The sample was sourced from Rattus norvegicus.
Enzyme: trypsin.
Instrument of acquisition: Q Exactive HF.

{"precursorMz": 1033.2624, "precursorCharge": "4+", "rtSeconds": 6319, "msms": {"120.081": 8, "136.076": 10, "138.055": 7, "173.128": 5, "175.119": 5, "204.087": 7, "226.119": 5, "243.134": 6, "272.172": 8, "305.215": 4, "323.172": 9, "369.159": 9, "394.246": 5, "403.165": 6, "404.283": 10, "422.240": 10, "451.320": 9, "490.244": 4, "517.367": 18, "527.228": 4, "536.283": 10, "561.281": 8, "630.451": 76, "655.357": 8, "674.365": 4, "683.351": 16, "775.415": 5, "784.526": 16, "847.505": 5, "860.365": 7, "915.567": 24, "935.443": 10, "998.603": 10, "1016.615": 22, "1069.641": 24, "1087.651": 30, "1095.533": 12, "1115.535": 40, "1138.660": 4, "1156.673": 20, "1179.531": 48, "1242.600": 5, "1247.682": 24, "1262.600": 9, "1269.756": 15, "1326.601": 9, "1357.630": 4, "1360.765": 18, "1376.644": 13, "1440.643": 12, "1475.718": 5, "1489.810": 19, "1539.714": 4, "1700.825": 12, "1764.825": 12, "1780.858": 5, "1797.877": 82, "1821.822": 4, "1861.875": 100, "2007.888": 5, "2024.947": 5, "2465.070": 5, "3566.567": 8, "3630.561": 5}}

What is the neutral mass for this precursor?
Evaluating 4 × (m/z − 1.00728) gives 4129.020 Da.

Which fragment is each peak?
175.119 y_1, 272.172 y_2, 490.244 y_4, 561.281 y_5, 674.365 y_6, 775.415 y_7, 935.443 y_8, 1179.531 y_10, 1326.601 y_11, 1440.643 y_12, 1539.714 y_13, 1764.825 y_15, 1861.875 y_16, 2024.947 y_17, 404.283 b_1, 517.367 b_2, 630.451 b_3, 784.526 b_5, 915.567 b_6, 1016.615 b_7, 1087.651 b_8, 1247.682 b_9, 1360.765 b_10, 1489.810 b_11, 1115.535 y_10-CH4SO, 1262.600 y_11-CH4SO, 1475.718 y_13-CH4SO, 1700.825 y_15-CH4SO, 1797.877 y_16-CH4SO, 1376.644 y_23-H2O 2+, 998.603 b_7-H2O, 1069.641 b_8-H2O, 226.119 int. PQ, 243.134 int. IE, 323.172 int. PPQ, 403.165 int. C[Carbamidomethyl]IE, 422.240 int. PPQV, 536.283 int. PPQVN, 683.351 int. PPQVNF, 120.081 imm(F), 136.076 imm(Y), 305.215 whole tag

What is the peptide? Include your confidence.
[TMTpro]-VILPGMTAC[Carbamidomethyl]IEC[Carbamidomethyl]TLELYPPQVNFPM[Oxidation]C[Carbamidomethyl]TIASMPR, almost certain, 99%

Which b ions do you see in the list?
b1, b2, b3, b5, b6, b7, b8, b9, b10 and b11.